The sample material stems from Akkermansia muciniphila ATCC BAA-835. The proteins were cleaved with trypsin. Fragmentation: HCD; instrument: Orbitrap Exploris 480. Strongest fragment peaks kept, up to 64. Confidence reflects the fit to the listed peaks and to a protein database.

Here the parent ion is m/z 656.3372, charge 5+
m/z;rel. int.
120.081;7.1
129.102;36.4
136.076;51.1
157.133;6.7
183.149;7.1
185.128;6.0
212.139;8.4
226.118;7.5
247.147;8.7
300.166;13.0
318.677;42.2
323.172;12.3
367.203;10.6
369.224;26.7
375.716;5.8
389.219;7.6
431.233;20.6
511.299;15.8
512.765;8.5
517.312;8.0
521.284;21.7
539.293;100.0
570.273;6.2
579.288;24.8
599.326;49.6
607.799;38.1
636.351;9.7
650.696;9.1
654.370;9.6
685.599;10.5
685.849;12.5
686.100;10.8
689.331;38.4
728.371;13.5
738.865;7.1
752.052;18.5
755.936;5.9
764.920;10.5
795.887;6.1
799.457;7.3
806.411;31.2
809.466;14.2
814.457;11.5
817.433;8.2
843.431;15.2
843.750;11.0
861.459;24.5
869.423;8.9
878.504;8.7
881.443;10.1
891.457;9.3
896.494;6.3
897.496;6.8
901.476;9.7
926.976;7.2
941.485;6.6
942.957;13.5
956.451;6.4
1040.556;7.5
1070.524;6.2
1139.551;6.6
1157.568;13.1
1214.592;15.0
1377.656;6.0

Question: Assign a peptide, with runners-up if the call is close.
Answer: EGRPVPPQYAGLKFFNVYGPNEYHKGGQK
Estimated confidence: secure, 99%
Other possibilities: none

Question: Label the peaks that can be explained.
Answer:
- imm F, 120.08
- y1-H2O, 129.10
- imm Y, 136.08
- int(PQ), 226.12
- b6(2+), 318.68
- int(PPQ), 323.17
- b7(2+), 367.20
- y4, 389.22
- b8(2+), 431.23
- a5, 511.30
- b9(2+), 512.77
- y5, 517.31
- b5-H2O, 521.28
- b5, 539.29
- y10(2+), 579.29
- y11(2+), 607.80
- b6, 636.35
- y6, 654.37
- y12(2+), 689.33
- y19(3+), 728.37
- y13(2+), 738.87
- y20(3+), 752.05
- y14(2+), 795.89
- y21(3+), 806.41
- y7, 817.43
- b8, 861.46
- y15(2+), 869.42
- y23(3+), 881.44
- b16(2+), 901.48
- y16(2+), 942.96
- y10-H2O, 1139.55
- y10, 1157.57
- y11, 1214.59
- y12, 1377.66

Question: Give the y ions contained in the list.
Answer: y4, y5, y6, y7, y10, y11, y12, y13, y14, y15, y16, y19, y20, y21 and y23.

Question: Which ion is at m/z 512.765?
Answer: m/z 512.765 is assigned as b9(2+), that is, the first 9 residues (EGRPVPPQY), charge 2+.